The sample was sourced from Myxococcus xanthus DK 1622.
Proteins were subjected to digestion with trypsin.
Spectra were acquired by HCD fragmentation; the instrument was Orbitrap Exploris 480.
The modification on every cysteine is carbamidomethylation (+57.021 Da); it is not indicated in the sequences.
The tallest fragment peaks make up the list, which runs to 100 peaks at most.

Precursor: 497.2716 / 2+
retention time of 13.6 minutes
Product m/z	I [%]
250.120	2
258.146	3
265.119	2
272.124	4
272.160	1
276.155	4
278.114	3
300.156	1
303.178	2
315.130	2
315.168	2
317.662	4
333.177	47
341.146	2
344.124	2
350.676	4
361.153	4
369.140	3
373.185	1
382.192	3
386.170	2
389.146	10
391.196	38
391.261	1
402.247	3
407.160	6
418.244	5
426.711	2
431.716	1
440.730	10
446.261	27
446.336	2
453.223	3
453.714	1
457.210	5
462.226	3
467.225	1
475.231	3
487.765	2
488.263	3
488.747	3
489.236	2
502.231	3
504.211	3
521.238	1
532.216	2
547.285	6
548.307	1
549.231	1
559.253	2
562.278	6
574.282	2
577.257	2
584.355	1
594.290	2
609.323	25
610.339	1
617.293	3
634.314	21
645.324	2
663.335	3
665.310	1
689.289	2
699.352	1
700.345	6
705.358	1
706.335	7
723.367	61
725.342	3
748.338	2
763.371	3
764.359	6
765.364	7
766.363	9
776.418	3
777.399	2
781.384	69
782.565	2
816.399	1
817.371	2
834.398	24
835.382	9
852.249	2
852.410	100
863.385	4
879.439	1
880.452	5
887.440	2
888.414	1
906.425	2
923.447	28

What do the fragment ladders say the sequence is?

Converting the precursor at m/z 497.2716 (2+) to neutral mass gives 992.529 Da.

y series | from C-terminus | start H2O + H+ (19.018):
y? 418.244: +399.226 = a gap of unknown composition
y? 547.285: +129.041 = E
y? 634.314: +87.029 = S
y? 781.384: +147.070 = F
y? 880.452: +99.068 = V
Last y ion to whole peptide (MH+): 113.08 = L/I

Result: LVFSE[399.226 Da], incomplete where a mass is shown. L stands for leucine or isoleucine, which have the same mass.

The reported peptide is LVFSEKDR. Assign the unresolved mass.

- KDR: calculated 399.223, observed 399.226
The peptide's calculated mass is 992.529 Da.

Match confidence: 98%
Peak identities: y5 2+ = 317.662 | y6-H2O 2+ = 382.192 | y6 2+ = 391.196 | y3 = 418.244 | y7 2+ = 440.730 | prec-H2O 2+ = 488.263 | y4 = 547.285 | y5-NH3 = 617.293 | y5 = 634.314 | y6-H2O = 763.371 | y6-NH3 = 764.359 | y6 = 781.384 | y7 = 880.452
Another precursor seems to contribute: LGSGDYVAGR [z=2] - b3 = 258.146 | y3 = 303.178 | b4 = 315.168 | y4 = 402.247